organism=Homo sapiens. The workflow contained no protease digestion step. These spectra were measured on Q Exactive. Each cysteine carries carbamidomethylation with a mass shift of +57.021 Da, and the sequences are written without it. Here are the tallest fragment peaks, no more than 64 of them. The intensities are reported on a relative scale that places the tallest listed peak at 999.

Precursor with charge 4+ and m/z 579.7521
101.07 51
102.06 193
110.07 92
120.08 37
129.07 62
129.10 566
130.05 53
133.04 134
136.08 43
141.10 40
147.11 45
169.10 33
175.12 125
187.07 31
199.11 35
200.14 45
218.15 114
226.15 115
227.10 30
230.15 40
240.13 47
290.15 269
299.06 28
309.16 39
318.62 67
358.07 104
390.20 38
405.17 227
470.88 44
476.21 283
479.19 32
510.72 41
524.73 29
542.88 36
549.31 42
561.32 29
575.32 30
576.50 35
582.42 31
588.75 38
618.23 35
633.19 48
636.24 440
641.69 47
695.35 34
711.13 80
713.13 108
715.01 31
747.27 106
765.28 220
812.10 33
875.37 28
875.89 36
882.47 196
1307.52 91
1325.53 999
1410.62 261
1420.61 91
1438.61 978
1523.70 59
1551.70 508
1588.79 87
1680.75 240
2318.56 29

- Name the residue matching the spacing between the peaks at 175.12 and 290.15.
  Subtraction gives 115.03, which matches the residue mass of aspartate (D) (115.03).

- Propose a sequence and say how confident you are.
  TKVHTECCHGDLLECADDR
Certainty: very high, 99%

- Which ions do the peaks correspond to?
  175.12 is y1, 290.15 is y2, 405.17 is y3, 476.21 is y4, 636.24 is y5, 318.62 is y5 2+, 765.28 is y6, 230.15 is b2, 1325.53 is b11, 1438.61 is b12, 1551.70 is b13, 1680.75 is b14, 618.23 is y5-H2O, 747.27 is y6-H2O, 549.31 is b5-H2O, 1307.52 is b11-H2O, 1420.61 is b12-H2O, 1410.62 is a12, 1523.70 is a13, 187.07 is int. AD, 102.06 is immonium E, 110.07 is immonium H, 133.04 is immonium C(cam)

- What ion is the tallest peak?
  The m/z 1325.53 peak is b11, meaning the first 11 residues (TKVHTECCHGD), charge 1+.

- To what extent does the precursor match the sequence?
  Referenced to the computed m/z of 579.7505, the error is +2.8 ppm.

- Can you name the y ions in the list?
  y1, y2, y3, y4, y5 and y6.